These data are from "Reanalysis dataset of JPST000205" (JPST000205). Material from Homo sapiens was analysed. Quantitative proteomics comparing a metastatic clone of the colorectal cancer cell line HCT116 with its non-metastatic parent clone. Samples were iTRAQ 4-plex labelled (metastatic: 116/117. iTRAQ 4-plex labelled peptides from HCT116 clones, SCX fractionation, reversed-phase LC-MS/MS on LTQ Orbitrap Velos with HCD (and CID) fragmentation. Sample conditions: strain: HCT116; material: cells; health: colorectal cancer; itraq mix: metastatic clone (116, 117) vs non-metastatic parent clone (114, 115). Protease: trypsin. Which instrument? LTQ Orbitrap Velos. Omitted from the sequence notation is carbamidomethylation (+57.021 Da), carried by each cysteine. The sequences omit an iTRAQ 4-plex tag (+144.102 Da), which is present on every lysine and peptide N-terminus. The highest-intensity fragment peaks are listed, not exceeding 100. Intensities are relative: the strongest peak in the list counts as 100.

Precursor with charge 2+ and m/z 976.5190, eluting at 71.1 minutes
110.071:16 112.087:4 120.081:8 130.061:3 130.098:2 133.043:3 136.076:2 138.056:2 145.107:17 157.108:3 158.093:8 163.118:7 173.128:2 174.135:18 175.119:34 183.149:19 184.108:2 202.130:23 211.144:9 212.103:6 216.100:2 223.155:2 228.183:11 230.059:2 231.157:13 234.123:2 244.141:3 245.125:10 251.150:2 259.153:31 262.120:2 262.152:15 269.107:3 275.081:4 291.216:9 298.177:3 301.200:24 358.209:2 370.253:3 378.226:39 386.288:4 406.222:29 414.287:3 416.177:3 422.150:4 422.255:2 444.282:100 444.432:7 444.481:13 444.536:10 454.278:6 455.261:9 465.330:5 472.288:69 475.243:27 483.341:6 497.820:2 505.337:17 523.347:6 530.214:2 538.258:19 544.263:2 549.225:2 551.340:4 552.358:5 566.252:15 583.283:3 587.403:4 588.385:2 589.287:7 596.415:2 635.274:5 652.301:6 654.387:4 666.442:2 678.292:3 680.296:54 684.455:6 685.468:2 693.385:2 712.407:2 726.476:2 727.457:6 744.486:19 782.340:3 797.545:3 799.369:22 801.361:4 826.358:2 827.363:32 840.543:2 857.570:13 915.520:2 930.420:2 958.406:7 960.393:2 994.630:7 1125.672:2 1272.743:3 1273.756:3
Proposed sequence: GGFCNFMHLKPISR
Est. probability: 99%
Runners-up: none close
Mods: only the fixed ones
Chemical formula: C82[13C]6H138N24[15N]2O20S2
Calculated mass: 1951.0164 Da
Explained intensity: 64%
Cleavages seen: 12 of 13
Protein: Splicing factor U2AF 35 kDa subunit (U2AF1, Q01081)
Organism: Homo sapiens
Residues the ladder does not order: P11-I12
Peaks accounted for: 175.119 [y1 +R], 262.152 [y2 +S], 472.288 [y4 +PI], 744.486 [y5 +K], 857.570 [y6 +L], 994.630 [y7 +H], 497.820 [y7++], 1125.672 [y8 +M], 1272.743 [y9 +F], 202.130 [b1 +G], 259.153 [b2 +G], 406.222 [b3 +F], 566.252 [b4 +C], 680.296 [b5 +N], 827.363 [b6 +F], 958.406 [b7 +M], 157.108 [y1-H2O], 158.093 [y1-NH3], 244.141 [y2-H2O], 245.125 [y2-NH3], 358.209 [y3-NH3], 454.278 [y4-H2O], 455.261 [y4-NH3], 726.476 [y5-H2O], 727.457 [y5-NH3], 840.543 [y6-NH3], 174.135 [a1], 231.157 [a2], 378.226 [a3], 538.258 [a4], 652.301 [a5], 799.369 [a6], 183.149 [internal PI-CO], 211.144 [internal PI], 223.155 [internal HL-CO], 234.123 [internal NF-CO], 251.150 [internal HL], 262.120 [internal NF], 269.107 [internal MH], 275.081 [internal CN], 298.177 [internal PIS], 386.288 [internal LK], 416.177 [internal FMH], 422.150 [internal FCN], 483.341 [internal LKP], 523.347 [internal HLK], 654.387 [internal MHLK], 110.071 [immonium H], 112.087 [immonium R-NH3], 120.081 [immonium F], 133.043 [immonium C(cam)], 1273.756 [y9 isotope]